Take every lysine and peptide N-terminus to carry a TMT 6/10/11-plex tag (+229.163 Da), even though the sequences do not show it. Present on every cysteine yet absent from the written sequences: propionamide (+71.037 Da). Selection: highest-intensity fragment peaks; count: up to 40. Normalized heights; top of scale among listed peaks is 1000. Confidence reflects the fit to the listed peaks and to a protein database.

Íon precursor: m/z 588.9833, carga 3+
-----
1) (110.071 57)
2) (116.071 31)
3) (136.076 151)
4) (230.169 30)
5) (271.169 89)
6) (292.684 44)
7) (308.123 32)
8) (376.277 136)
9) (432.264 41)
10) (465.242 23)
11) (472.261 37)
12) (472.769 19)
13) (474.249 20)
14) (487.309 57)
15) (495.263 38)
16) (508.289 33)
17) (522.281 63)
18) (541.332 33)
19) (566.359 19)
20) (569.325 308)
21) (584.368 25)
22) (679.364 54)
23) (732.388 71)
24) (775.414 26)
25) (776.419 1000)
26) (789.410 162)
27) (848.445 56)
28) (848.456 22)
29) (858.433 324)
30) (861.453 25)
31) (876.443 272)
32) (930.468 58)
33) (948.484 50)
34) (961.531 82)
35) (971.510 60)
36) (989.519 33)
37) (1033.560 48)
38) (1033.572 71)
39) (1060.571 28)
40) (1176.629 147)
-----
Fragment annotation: y1 +K at 376.277 | y5 at 861.453 | y6 +Q at 989.519 | y6^2 at 495.263 | b4 at 776.419 | y6-H2O at 971.510 | b2-H2O at 474.249 | whole tag at 230.169
Sequence: MMQRQQEMPK (confidence 65%) / another sequence or form (confidence 35%)

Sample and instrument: Sampled organism(s): Mus musculus. Sample conditions: material: brain myelin; mixed conditions: wild type and FA2H knockout at 6, 13 and 17 months. Proteolysis: trypsin. These spectra were measured on LTQ Orbitrap Velos. Processing: isotope clusters collapsed and converted to charge 1; other peaks left as measured.